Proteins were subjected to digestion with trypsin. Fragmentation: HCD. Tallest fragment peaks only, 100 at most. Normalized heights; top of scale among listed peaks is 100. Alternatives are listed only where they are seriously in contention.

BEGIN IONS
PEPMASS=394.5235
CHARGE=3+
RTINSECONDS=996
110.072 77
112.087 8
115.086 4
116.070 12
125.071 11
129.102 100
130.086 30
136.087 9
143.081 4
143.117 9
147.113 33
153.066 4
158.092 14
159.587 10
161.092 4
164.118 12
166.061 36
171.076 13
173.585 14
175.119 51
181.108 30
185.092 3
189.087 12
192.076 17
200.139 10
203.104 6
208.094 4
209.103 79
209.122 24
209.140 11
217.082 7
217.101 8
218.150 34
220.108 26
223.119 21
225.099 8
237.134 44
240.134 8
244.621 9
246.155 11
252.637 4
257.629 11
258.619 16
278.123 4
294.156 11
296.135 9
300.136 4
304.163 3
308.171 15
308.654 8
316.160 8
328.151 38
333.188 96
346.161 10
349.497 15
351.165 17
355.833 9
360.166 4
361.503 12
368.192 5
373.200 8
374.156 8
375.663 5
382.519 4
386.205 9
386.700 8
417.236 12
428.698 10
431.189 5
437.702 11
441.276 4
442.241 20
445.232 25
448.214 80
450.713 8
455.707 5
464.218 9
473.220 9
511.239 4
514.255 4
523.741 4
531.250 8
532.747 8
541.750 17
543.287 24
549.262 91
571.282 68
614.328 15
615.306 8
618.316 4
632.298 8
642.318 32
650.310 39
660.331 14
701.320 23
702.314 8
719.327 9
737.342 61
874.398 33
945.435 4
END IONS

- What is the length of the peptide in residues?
  Length: 11 residues.

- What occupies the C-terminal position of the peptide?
  R, arginine.

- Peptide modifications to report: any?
  Nope.

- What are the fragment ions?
  110.072 is Imm-H | 112.087 is Imm-R-NH3 | 158.092 is y1-NH3 | 161.092 is internal ST-CO | 171.076 is internal ST-H2O | 175.119 is y1 | 181.108 is internal HA-CO | 185.092 is internal TT-H2O | 189.087 is internal ST | 203.104 is internal TT | 209.103 is internal HA | 209.140 is a2 | 217.082 is internal TD | 223.119 is b4++ | 225.099 is internal HS | 237.134 is b2 | 246.155 is y2 | 257.629 is b5-H2O++ | 278.123 is internal AHS-H2O | 296.135 is internal AHS | 308.171 is b3 | 316.160 is y3-NH3 | 333.188 is y3 | 346.161 is internal HAH | 360.166 is y7-H2O++ | 361.503 is y10+++ | 417.236 is a4 | 428.698 is y8-H2O++ | 431.189 is y4-NH3 | 437.702 is y8++ | 445.232 is b4 | 448.214 is y4 | 464.218 is y9-H2O++ | 473.220 is y9++ | 514.255 is b5-H2O | 531.250 is y5-H2O | 532.747 is y10-H2O++ | 541.750 is y10++ | 549.262 is y5 | 615.306 is b6-H2O | 632.298 is y6-H2O | 650.310 is y6 | 719.327 is y7-H2O | 737.342 is y7 | 874.398 is y8 | 945.435 is y9

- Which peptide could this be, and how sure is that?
  VHAHSTTDSAR (0.90)